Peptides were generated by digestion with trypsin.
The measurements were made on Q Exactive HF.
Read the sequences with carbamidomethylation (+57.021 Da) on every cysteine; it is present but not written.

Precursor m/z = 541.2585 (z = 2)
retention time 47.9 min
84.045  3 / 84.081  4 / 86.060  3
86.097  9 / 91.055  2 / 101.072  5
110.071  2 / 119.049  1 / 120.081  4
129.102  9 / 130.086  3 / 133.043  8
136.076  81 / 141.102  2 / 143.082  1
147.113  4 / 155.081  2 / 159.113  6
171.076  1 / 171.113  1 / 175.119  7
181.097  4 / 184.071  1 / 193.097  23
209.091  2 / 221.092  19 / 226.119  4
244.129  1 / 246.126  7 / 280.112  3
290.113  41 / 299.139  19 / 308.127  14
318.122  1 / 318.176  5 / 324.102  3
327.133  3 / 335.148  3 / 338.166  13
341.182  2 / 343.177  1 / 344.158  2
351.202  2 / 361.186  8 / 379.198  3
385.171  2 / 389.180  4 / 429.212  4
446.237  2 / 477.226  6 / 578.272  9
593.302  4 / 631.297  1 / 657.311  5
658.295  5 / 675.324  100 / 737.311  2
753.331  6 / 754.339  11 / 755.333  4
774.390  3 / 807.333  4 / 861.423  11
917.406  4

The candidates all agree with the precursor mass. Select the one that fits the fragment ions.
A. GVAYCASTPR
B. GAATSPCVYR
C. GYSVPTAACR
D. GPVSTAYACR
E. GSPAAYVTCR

It is C, GYSVPTAACR. b and y ions matched: 1 for A, 2 for B, 10 for C, 4 for D and 2 for E.

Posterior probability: 99%
Labelled peaks: {"175.12": "y1", "335.15": "y2", "477.23": "y4", "578.27": "y5", "675.32": "y6", "338.17": "y6 2+", "774.39": "y7", "861.42": "y8", "221.09": "b2", "308.13": "b3", "318.12": "y2-NH3", "657.31": "y6-H2O", "658.30": "y6-NH3", "290.11": "b3-H2O", "389.18": "b4-H2O", "193.10": "a2", "143.08": "AA internal", "226.12": "TAA-H2O internal", "244.13": "TAA internal", "341.18": "PTAA internal", "133.04": "immonium C(cam)", "136.08": "immonium Y"}
Another precursor seems to contribute: YYCFQGNK/2 at m/z 540.23, with y1 147.11, y3 318.18, b2 327.13, y4 446.24, y5 593.30, y6 753.33